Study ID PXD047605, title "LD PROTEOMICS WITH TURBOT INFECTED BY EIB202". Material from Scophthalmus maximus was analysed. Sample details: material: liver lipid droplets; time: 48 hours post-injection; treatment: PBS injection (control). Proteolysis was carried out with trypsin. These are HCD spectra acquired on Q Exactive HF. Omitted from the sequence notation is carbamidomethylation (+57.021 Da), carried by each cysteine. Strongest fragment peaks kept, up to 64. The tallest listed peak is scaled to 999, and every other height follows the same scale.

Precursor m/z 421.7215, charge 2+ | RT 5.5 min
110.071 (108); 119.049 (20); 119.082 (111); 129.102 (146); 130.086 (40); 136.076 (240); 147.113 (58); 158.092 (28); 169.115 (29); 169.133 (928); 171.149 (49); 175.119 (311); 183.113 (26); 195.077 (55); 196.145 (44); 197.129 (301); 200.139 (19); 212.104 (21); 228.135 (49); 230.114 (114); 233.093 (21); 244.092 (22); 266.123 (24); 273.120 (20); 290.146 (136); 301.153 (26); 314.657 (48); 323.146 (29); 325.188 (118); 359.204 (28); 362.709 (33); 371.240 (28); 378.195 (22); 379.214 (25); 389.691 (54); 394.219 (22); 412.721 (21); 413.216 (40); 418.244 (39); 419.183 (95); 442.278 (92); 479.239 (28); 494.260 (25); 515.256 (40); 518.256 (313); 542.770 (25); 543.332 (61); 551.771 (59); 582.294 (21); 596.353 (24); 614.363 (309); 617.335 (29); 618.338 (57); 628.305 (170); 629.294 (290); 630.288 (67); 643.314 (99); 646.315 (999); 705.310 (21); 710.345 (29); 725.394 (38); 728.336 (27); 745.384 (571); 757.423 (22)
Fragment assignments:
158.092 → y1-NH3
169.133 → a2
175.119 → y1
197.129 → b2
200.139 → int. VQ-CO
228.135 → int. VQ
273.120 → y2-NH3
290.146 → y2
314.657 → y5-H2O^2+
325.188 → b3
412.721 → prec-H2O^2+
518.256 → y4
628.305 → y5-H2O
629.294 → y5-NH3
646.315 → y5
745.384 → y6
Top hit: PVQVEDR
Estimated probability: 99%
Formula: C35H59N11O13
Share of listed intensity explained: 62%
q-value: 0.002
Observed mass: 841.428 Da
Order not fixed by the main ion series: V4-E5